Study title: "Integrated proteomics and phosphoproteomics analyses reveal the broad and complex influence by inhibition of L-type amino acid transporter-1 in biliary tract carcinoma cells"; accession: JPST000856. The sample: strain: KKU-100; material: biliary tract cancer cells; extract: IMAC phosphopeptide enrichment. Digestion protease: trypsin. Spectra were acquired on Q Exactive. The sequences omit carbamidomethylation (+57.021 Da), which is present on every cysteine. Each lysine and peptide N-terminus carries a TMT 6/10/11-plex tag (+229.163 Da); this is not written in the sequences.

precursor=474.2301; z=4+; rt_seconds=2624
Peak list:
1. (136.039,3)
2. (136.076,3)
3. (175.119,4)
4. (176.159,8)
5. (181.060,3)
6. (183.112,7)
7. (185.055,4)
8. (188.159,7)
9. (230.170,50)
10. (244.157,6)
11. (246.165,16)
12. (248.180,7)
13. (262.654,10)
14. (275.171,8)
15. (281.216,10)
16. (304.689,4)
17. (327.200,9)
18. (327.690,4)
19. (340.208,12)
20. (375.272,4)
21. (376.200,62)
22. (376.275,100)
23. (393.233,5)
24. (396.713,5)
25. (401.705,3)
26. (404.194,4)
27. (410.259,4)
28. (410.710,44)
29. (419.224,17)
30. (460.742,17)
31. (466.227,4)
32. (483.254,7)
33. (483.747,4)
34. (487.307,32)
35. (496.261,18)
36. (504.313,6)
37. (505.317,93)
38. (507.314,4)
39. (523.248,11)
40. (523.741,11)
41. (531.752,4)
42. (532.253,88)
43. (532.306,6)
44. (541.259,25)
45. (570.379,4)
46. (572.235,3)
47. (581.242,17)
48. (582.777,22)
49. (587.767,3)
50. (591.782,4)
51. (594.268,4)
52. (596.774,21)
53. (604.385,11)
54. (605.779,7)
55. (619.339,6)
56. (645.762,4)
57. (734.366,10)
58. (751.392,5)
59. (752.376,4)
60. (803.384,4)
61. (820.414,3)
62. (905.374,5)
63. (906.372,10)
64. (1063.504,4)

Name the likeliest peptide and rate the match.
YRSDS[+79.9663]QDEVEK
Reliability: 0.99

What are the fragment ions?
y1 +K 376.275, y2 +E 505.317, y3 +V 604.385, b1 +Y 393.233, b2²⁺ +R 275.171, b4 +SD 751.392, b4²⁺ 376.200, b7²⁺ +S[+79.9663]QD 581.242, b8²⁺ +E 645.762, y2-H2O 487.307, y2-H2O²⁺ 244.157, b2-NH3 532.306, b3-NH3 619.339, b4-NH3 734.366, b5-H3PO4 820.414, b5-H3PO4²⁺ 410.710, b7-H3PO4 1063.504, b7-H3PO4²⁺ 532.253, b7-H2O²⁺ 572.235, b8-H3PO4²⁺ 596.774, Imm-Y 136.076, cleaved tag 230.170

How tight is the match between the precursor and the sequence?
With a calculated m/z of 474.2303, the error comes to -0.5 ppm.

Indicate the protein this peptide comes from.
Mitochondrial fission regulator 1 (MTFR1, Q15390), residues 286 to 296.